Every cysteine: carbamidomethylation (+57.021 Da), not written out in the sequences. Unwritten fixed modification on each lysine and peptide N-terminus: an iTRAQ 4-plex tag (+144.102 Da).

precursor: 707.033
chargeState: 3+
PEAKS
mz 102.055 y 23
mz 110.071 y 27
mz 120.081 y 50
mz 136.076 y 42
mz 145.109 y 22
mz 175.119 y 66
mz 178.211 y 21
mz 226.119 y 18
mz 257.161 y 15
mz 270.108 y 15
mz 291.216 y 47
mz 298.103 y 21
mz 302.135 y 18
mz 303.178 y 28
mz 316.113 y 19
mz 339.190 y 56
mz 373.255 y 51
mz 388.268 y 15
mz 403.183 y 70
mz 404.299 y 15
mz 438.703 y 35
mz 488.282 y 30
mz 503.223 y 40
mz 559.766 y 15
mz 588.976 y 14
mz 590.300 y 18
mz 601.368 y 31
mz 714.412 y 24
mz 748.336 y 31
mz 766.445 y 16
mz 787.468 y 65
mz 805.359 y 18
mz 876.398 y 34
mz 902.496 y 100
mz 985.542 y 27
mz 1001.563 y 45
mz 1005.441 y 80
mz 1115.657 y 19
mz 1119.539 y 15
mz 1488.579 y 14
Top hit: unidentified
Observed mass: 2118.077 Da

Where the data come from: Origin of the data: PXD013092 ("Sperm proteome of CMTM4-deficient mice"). The sample was obtained from Mus musculus. The sample: material: sperm; itraq mix: Cmtm4 knockout and wild type. Protease: trypsin. Data were collected on Q Exactive.